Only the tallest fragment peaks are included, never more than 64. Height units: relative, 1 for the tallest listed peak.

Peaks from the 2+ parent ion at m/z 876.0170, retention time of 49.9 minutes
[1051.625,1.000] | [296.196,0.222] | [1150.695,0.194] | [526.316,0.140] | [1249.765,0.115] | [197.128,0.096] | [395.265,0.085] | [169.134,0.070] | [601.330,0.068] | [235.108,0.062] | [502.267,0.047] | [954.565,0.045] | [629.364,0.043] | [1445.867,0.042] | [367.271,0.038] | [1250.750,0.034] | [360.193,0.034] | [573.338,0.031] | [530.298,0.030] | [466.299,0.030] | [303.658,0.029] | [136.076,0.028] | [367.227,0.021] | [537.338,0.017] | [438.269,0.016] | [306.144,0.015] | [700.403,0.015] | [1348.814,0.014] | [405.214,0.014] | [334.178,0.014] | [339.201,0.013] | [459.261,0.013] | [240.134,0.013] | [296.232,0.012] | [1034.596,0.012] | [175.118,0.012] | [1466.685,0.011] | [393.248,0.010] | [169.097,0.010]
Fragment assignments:
  1051.625 y11
  296.196 PVV internal
  1150.695 y12
  526.316 y11^2+
  1249.765 y13
  197.128 PV internal
  395.265 PVVV internal
  169.134 PV-CO internal
  601.330 b6
  235.108 b2
  502.267 b5
  954.565 y10
  1445.867 y15
  360.193 y4
  573.338 a6
  136.076 Imm-Y
  306.144 b3
  700.403 b7
  1348.814 y14
  339.201 AAPV internal
  240.134 AAP internal
  1034.596 y11-NH3
  175.118 y1
  393.248 VVPP internal
  169.097 AP internal
Peptide: YAAPVVVPPTVAILGAGR
Match probability: 99%
PTMs: none; Precursor mass error: +3.0 ppm; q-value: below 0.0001

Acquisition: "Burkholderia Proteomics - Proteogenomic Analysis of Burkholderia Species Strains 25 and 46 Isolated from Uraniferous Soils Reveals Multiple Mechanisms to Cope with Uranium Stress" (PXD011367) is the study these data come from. Biological source: Burkholderia sp. H5.7(2011). Recorded for this sample: strain: SRS-46; genome: SAMN08567954; material: cells; treatment: uranyl nitrate; dose: 1000 µM uranium; time: 1 day; medium: 4 M medium with 0.04% yeast extract. Proteins were subjected to digestion with trypsin. The instrument used was Q Exactive.